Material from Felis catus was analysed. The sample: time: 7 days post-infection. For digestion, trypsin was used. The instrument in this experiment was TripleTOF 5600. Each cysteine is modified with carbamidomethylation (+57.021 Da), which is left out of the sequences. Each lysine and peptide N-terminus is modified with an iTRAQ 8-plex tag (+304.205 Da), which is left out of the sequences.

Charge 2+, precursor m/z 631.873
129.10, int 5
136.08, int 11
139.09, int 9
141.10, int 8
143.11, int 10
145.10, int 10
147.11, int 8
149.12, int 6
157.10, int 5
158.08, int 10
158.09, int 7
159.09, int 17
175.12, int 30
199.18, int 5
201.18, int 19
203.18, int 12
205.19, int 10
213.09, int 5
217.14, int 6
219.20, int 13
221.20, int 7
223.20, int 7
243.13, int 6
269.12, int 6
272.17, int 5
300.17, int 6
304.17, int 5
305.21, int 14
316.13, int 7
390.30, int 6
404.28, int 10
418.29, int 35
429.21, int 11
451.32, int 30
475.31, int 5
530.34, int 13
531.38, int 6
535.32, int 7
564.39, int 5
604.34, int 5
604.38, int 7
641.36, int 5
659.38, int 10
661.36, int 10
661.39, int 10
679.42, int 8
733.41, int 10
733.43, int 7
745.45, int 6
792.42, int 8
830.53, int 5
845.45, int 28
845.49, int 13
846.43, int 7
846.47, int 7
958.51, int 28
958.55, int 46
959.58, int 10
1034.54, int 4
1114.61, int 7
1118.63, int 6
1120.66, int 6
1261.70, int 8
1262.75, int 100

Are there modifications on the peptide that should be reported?
Negative.

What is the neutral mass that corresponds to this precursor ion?
1261.731 Da, the result of (m/z minus 1.00728) times 2.

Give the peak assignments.
m/z 1262.75: parent
m/z 418.29: b1
m/z 175.12: y1
m/z 845.45: y6
m/z 159.09: W immonium
m/z 305.21: cleaved tag
m/z 429.21: int WEL
m/z 659.38: y5
m/z 959.58: b5
m/z 158.09: y1-NH3
m/z 733.43: b3
m/z 604.38: b2
m/z 390.30: a1
m/z 641.36: y5-H2O
m/z 304.17: y2

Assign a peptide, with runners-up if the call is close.
LWELLER (prob. 95%)

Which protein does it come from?
ATP binding cassette subfamily B member 10 (ABCB10, A0ABI7YQ43), residues 523 to 529.

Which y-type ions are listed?
y1, y2, y5 and y6.

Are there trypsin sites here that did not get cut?
There are none.

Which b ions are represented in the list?
b1, b2, b3 and b5.